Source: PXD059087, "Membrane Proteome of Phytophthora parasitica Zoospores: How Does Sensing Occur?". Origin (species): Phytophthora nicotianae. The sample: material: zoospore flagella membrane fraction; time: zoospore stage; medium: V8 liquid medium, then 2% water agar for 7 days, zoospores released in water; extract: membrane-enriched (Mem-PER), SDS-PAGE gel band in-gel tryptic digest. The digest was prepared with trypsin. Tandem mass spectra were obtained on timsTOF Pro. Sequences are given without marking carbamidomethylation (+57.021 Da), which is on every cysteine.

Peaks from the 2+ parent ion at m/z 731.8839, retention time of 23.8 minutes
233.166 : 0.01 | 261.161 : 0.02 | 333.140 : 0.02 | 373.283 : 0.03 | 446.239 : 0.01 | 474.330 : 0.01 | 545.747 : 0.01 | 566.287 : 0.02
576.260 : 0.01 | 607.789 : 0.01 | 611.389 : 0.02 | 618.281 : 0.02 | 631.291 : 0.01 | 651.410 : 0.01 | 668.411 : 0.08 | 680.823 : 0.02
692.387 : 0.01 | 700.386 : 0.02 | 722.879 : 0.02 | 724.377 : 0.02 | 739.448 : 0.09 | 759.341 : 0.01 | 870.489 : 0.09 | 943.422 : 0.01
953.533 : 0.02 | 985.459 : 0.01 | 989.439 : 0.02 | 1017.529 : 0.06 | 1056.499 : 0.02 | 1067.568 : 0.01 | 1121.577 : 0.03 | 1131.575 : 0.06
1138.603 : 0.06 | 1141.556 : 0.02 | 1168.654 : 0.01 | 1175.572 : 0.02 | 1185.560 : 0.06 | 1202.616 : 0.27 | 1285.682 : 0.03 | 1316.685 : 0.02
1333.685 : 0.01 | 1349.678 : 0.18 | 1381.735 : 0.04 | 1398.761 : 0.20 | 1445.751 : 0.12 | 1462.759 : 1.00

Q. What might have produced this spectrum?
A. LFANM[Oxidation]MAGHTLLK [98%]

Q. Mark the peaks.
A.
ion	m/z
y3	373.283
y4	474.330
y5	611.389
y6	668.411
y7	739.448
y8	870.489
y9	1017.529
y10	1131.575
y10^2	566.287
y11	1202.616
y12	1349.678
b2	261.161
b4	446.239
b9	989.439
b10^2	545.747
y9-CH4SO	953.533
y10-CH4SO	1067.568
y11-CH4SO	1138.603
y12-CH4SO	1285.682
b11-H2O	1185.560
a2	233.166
precursor-H2O^2	722.879
precursor	1462.759

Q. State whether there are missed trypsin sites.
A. No, none.

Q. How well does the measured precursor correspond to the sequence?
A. m/z calculated: 731.8809. Resulting error: +4.1 ppm.

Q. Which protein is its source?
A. ATP synthase subunit a (atp6, A0A222AK73), residues 167 to 179.